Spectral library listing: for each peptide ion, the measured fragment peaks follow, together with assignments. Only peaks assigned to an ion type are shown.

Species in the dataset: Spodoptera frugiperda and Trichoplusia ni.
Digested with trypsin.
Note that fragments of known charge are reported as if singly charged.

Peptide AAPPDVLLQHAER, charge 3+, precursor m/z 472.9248
110.072 38 imm H
115.087 50 a2
143.082 28 b2
175.119 52 y1
185.092 17 internal-PD-CO
187.108 11 internal-DV-CO
213.087 81 internal-PD
213.160 8 internal-VL
215.103 11 internal-DV
304.161 12 y2
310.140 17 internal-PPD
311.654 8 y5-H2O++
312.155 69 internal-PDV
328.187 9 internal-DVL
375.197 43 y3
409.208 21 internal-PPDV
512.258 97 y4
522.293 29 internal-PPDVL
623.290 16 y5-NH3
635.377 12 internal-PPDVLL
640.316 58 y5
753.399 77 y6
866.484 67 y7
965.552 43 y8
1080.579 45 y9
1160.607 14 y10-NH3
1177.631 100 y10
1257.660 9 y11-NH3
Assignment confidence: firm, 99%